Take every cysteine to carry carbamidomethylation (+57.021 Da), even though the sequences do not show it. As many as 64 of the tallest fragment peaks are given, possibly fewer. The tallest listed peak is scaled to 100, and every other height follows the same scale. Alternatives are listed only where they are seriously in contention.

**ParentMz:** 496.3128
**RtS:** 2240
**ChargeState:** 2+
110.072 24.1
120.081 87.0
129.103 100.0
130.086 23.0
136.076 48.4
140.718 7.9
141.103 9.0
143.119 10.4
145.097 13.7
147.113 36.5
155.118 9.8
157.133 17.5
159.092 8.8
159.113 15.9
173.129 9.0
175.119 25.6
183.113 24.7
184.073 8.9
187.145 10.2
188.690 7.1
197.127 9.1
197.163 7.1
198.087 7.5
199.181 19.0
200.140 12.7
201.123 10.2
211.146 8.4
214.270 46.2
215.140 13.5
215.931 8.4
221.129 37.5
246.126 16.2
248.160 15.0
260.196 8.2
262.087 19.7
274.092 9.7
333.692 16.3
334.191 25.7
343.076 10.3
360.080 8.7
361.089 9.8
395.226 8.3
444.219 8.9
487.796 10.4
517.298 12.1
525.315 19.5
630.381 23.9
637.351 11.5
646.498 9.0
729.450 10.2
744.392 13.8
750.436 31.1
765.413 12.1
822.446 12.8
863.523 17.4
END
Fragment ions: 147.113 is y(1) +K, 248.160 is y(2) +T, 395.226 is y(3) +F, 637.351 is y(5) +EI, 750.436 is y(6) +I, 863.523 is y(7) +L, 129.103 is y(1)-H2O, 130.086 is y(1)-NH3, 487.796 is prec-NH3^2, 120.081 is imm(F)
Proposed peptides:
#1 KLIEIFTK 0.99
PTMs: none
Elemental formula: C48H82N10O12
Calculated mass: 990.6114 Da
Precursor mass error: -0.3 ppm
Matched intensity: 33%
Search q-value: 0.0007
Source protein: 45 kDa calcium-binding protein (sdf4, Q7ZUC2)
Species: Danio rerio

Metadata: Sample origin: Danio rerio. Conditions of this sample: material: gastrointestinal tract. Digestion protease: trypsin. Fragment spectra were generated by HCD and measured on Q Exactive HF.